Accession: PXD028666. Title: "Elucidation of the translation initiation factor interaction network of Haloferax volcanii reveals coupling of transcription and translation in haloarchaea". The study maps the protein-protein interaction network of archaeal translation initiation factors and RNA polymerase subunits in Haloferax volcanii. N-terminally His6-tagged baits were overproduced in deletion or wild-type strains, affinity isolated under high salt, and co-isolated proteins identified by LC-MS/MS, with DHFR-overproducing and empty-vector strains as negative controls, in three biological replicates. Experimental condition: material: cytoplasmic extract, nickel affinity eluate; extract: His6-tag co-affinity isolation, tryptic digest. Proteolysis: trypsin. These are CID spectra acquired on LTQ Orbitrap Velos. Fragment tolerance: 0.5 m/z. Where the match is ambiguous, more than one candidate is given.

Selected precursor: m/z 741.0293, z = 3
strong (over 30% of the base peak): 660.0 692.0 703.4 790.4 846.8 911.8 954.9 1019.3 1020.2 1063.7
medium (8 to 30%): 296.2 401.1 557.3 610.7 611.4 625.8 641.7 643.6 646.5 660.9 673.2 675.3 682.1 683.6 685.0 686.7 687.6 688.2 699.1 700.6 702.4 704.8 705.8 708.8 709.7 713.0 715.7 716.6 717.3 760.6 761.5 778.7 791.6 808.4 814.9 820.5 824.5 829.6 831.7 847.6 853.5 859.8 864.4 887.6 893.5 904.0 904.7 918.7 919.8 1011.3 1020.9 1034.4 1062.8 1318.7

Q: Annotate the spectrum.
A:
296.2 → b3-H2O
401.1 → b4
610.7 → y13^2
643.6 → b6 or b12-H2O^2
646.5 → y6
660.0 → y14^2
703.4 → y7
760.6 → y8
790.4 → b7 or y16^2
831.7 → y9 or b17^2
846.8 → y17^2
918.7 → y10
954.9 → y19^2
1019.3 → y20^2
1062.8 → y21^2
1318.7 → y14

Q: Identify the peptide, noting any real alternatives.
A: PSESELFIVEGDSAGGSAKQGR, probability 99%

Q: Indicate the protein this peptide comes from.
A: DNA gyrase subunit B (gyrB, A0A6C0UT41), residues 420 to 441.

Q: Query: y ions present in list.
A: y6, y7, y8, y10, y13, y14, y17, y19, y20 and y21.

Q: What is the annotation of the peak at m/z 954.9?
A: m/z 954.9: y19^2, the last 19 residues (SELFIVEGDSAGGSAKQGR), charge 2+.

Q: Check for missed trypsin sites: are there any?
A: 1; cleavage was missed after K19.